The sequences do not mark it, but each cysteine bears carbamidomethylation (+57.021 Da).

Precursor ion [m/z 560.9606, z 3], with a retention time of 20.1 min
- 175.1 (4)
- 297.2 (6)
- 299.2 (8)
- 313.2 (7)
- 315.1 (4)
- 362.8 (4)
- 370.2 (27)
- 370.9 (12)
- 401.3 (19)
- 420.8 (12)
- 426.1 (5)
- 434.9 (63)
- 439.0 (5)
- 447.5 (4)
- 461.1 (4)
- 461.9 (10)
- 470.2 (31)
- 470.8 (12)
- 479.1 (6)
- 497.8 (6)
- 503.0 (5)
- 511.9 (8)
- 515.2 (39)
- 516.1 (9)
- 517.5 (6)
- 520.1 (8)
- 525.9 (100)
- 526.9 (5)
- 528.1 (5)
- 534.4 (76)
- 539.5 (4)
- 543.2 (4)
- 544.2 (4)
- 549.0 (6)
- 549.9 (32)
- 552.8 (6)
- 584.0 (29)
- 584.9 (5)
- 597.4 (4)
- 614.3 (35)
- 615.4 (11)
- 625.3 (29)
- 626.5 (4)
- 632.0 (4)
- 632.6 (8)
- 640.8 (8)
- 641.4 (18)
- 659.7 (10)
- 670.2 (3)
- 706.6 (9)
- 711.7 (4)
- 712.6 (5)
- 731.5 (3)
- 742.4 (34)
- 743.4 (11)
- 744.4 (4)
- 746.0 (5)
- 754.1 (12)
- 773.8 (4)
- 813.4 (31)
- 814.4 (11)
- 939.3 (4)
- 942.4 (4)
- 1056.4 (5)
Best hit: LRAFHNEAQVNPER, firm
PTMs: none
Molecular formula: C72H113N25O22
Error: +6.4 ppm
Cleavages seen: 9 of 13
Precursor neutral mass: 1679.860 Da
Order not shown by the fragments: L1-R2, A3-H5, P12-E13
Annotated peaks: 175.1 y1; 370.2 b6^2; 401.3 y3; 434.9 b7^2; 470.2 b8^2 or b4-H2O; 515.2 y4; 516.1 y4 isotope; 534.4 b9^2; 584.0 b10^2; 614.3 y5; 615.4 y5 isotope; 625.3 b5; 626.5 b5 isotope; 640.8 b11^2; 706.6 y12^2; 742.4 y6; 743.4 y6 isotope; 754.1 b13^2; 813.4 y7; 814.4 y7 isotope; 942.4 y8; 1056.4 y9

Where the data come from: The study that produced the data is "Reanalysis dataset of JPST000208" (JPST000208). Sample species: Homo sapiens. Proteolytic enzyme: trypsin. Instrument for these spectra: LTQ Orbitrap Velos. Fragments were measured at unit resolution, so match them within 0.5 m/z.